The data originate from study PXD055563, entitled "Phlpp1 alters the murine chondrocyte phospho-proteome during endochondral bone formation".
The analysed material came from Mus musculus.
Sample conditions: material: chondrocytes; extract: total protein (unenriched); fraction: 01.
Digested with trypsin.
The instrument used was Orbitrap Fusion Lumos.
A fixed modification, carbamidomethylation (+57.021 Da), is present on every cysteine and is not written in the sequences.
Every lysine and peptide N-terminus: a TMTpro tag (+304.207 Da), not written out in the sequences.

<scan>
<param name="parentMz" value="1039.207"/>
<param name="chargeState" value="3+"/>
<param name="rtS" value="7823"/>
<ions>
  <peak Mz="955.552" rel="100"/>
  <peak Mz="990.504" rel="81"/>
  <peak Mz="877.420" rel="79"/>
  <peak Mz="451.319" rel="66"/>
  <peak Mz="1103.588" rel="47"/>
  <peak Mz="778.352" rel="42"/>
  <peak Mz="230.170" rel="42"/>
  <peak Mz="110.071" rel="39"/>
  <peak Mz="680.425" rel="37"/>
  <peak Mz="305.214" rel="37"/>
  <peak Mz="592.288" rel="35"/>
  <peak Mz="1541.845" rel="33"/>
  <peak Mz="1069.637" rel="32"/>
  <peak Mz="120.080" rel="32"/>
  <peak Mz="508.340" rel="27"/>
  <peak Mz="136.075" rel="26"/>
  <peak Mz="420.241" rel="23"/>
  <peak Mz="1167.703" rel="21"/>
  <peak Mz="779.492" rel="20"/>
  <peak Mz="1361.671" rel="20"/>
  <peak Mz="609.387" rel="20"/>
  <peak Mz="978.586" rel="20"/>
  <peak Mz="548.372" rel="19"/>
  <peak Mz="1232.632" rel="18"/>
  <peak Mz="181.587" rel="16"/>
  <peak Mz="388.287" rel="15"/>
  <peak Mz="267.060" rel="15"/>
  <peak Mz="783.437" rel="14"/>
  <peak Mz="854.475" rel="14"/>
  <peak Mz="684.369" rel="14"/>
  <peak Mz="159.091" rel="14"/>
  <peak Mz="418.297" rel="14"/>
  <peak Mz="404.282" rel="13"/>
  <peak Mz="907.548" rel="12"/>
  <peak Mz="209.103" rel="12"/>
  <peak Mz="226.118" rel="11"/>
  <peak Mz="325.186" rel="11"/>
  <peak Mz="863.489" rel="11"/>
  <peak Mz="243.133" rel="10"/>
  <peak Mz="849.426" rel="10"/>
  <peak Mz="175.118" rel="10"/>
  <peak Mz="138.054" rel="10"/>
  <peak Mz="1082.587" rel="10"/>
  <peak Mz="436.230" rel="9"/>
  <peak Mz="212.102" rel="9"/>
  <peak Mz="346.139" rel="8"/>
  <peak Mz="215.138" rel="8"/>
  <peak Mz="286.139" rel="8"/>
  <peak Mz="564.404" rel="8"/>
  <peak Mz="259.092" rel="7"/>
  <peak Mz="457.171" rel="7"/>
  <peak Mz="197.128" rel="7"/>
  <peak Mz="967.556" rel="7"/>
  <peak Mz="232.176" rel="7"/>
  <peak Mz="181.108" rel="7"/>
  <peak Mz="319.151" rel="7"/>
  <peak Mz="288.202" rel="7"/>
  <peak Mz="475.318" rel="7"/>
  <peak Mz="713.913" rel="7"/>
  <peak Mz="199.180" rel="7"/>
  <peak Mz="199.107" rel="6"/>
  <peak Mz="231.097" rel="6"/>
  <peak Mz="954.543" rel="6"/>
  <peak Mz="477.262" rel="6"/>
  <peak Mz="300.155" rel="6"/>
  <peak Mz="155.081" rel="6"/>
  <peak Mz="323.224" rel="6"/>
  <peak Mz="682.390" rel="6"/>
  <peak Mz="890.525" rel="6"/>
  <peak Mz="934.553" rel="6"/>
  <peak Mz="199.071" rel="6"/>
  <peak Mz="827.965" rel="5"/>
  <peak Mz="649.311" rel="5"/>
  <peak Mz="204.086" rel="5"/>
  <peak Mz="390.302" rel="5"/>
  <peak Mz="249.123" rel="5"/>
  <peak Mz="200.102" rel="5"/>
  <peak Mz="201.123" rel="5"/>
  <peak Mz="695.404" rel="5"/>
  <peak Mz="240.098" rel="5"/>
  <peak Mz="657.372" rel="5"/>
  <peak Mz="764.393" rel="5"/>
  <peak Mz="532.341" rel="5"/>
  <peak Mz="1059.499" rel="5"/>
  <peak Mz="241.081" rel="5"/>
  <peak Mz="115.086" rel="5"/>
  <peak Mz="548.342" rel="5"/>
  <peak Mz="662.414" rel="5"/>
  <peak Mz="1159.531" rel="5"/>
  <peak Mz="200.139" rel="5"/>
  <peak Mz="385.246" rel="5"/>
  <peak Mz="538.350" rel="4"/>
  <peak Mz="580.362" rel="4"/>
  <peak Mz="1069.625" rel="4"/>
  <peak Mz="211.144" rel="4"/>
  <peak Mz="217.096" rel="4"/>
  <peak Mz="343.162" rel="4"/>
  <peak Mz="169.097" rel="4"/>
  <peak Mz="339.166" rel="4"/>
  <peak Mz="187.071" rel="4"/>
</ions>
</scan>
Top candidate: DGN(deam)GEVLLEEFSEYIHAQVATGK
Match probability: 99%
PTMs: deamidation on N3
Monoisotopic mass: 3114.6007 Da
Cleavages seen: 17 of 22
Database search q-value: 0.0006
Protein: Peptidyl-prolyl cis-trans isomerase FKBP9 (Fkbp9, Q9Z247)
Position in protein: 503-525
Taxon: Mus musculus
Observed mass: 3114.599 Da
Order not shown by the fragments: F11-H16
Interpreted peaks:
Imm-H	110.071
Imm-F	120.080
Imm-Y	136.075
int. HA-CO	181.108
int. GE	187.071
int. AQ	200.102
int. HA	209.103
int. LE-CO	215.138
int. EE-CO	231.097
int. EE-H2O	241.081
int. LE	243.133
int. EE	259.092
int. GEV	286.139
cleaved tag	305.214
b_1	420.241
int. HAQV	436.230
y_1	451.319
b_2	477.262
y_2	508.340
b_3	592.288
y_3	609.387
b_4	649.311
y_4-H2O	662.414
y_4	680.425
b_5	778.352
y_5	779.492
a_6	849.426
b_6	877.420
y_6-NH3	890.525
y_6	907.548
y_7	978.586
b_7	990.504
b_8	1103.588
b_9	1232.632
b_10	1361.671